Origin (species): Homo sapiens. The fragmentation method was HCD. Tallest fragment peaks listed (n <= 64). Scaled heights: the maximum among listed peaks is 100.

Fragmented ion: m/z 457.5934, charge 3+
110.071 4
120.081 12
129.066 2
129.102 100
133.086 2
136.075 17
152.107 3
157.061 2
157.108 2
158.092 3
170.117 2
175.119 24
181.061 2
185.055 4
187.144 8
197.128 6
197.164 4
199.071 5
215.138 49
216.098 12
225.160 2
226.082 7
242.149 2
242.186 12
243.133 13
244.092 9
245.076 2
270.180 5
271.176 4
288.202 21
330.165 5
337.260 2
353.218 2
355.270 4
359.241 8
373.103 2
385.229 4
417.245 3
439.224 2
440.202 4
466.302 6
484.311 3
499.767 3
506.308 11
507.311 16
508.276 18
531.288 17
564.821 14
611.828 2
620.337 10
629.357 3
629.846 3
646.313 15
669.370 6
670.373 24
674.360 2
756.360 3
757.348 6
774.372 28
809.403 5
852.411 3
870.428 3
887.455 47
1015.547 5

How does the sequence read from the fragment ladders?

The precursor sits at m/z 457.5934 with charge 3+, so the neutral mass is 1369.758 Da.

y series, C-terminal residue first, counted from water plus a proton (19.018):
y1 175.119: +156.101 = R
y2 288.202: +113.083 = L/I
y3 417.245: +129.043 = E
y4 531.288: +114.043 = N
y5 646.313: +115.025 = D
y6 774.372: +128.059 = Q
y7 887.455: +113.083 = L/I
y8 1015.547: +128.092 = K
Between the last y ion and the whole peptide (MH+): 355.22 = a gap of unknown composition

b fragments, read from the N-terminus, starting with one proton (1.007):
b2 243.133: +242.126 = a gap that may be E + L/I, or K + N (this step gives no order)
b4 484.311: +241.178 = a gap that may be K + L/I (this step gives no order)

Across the two ladders, b 243.133 to the complement of y 1015.547: 113.09 = L/I

From these steps alone: {242.126}LKLQDNELR. Any L could be I.

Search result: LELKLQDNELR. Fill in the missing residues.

Gap 242.126 -> LE (242.127)
The peptide's calculated mass is 1369.757 Da.

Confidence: confident
Explained peaks:
175.119 → y1 +R
288.202 → y2 +L
417.245 → y3 +E
531.288 → y4 +N
646.313 → y5 +D
774.372 → y6 +Q
887.455 → y7 +L
1015.547 → y8 +K
508.276 → y8^2
564.821 → y9^2 +L
243.133 → b2 +LE
484.311 → b4 +LK
157.108 → y1-H2O
158.092 → y1-NH3
271.176 → y2-NH3
756.360 → y6-H2O
757.348 → y6-NH3
870.428 → y7-NH3
499.767 → y8-NH3^2
620.337 → y10-H2O^2
466.302 → b4-H2O
215.138 → a2
216.098 → internal-QD-CO
242.149 → internal-LQ
242.186 → internal-LK
244.092 → internal-QD
355.270 → internal-LKL